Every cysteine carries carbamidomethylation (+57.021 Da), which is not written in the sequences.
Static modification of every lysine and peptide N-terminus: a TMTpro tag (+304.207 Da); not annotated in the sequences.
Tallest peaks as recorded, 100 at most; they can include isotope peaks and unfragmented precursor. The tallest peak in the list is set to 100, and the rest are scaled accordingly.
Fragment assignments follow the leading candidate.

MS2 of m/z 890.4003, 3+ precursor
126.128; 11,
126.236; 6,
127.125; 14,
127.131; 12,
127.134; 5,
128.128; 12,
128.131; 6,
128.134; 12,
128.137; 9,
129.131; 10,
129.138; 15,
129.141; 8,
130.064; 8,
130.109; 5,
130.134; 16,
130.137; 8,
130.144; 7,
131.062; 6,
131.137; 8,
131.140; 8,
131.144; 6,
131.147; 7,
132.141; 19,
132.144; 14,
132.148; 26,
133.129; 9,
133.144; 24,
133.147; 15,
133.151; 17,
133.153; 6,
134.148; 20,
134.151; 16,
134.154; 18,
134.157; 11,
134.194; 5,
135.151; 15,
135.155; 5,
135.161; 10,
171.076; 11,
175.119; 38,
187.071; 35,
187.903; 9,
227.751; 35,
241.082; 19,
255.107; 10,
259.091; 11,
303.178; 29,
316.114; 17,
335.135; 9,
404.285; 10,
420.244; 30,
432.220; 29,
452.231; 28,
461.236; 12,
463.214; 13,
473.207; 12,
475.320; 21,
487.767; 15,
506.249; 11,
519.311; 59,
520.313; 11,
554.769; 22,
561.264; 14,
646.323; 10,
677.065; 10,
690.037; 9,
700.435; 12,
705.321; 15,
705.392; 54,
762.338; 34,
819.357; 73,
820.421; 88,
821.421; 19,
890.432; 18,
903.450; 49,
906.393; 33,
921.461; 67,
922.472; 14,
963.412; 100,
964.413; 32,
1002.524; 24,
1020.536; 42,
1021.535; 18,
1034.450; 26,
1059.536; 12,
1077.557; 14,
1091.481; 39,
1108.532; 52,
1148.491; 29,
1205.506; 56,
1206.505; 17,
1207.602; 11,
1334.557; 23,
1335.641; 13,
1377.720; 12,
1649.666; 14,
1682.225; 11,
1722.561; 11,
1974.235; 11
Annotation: 175.119 y1 +R, 303.178 y3 +GA, 432.220 y4 +E, 561.264 y5 +E, 705.321 y7 +GS, 762.338 y8 +G, 819.357 y9 +G, 906.393 y10 +S, 963.412 y11 +G, 1034.450 y12 +A, 1091.481 y13 +G, 1148.491 y14 +G, 1205.506 y15 +G, 1334.557 y16 +E, 1649.666 y19 +GEE, 420.244 b1 +D, 519.311 b2 +V, 705.392 b3 +W, 820.421 b4 +D, 921.461 b5 +T, 1020.536 b6 +V, 1077.557 b7 +G, 1335.641 b9 +EE, 473.207 y11-H2O^2+, 903.450 b5-H2O, 1002.524 b6-H2O, 1059.536 b7-H2O, 187.071 GE internal, 241.082 EE-H2O internal, 259.091 EE internal, 316.114 GEE internal, 126.128 reporter, 127.125 reporter, 127.131 reporter, 127.134 reporter, 128.128 reporter, 128.131 reporter, 128.134 reporter, 128.137 reporter, 129.131 reporter, 129.138 reporter, 129.141 reporter, 130.134 reporter, 130.137 reporter, 130.144 reporter, 131.137 reporter, 131.140 reporter, 131.144 reporter, 131.147 reporter, 132.141 reporter, 132.144 reporter, 132.148 reporter, 133.144 reporter, 133.147 reporter, 133.151 reporter, 133.153 reporter, 134.148 reporter, 134.151 reporter, 134.154 reporter, 134.157 reporter, 135.151 reporter, 135.155 reporter, 135.161 reporter, 520.313 b2 M+1, 821.421 b4 M+1, 922.472 b5 M+1, 964.413 y11 M+1, 1021.535 b6 M+1, 1206.505 y15 M+1
Suggested sequence: DVWDTVGEEEGGGAGSGGGSEEGAR [very high, 99%]
Formula: C102[13C]7H166N30[15N]2O46
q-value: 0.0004
Protein: Kinesin-like protein KIF1C (KIF1C, O43896)

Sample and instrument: The sample derives from Homo sapiens. Conditions of this sample: material: cells. Proteins were subjected to digestion with trypsin. How were the ions fragmented? By HCD.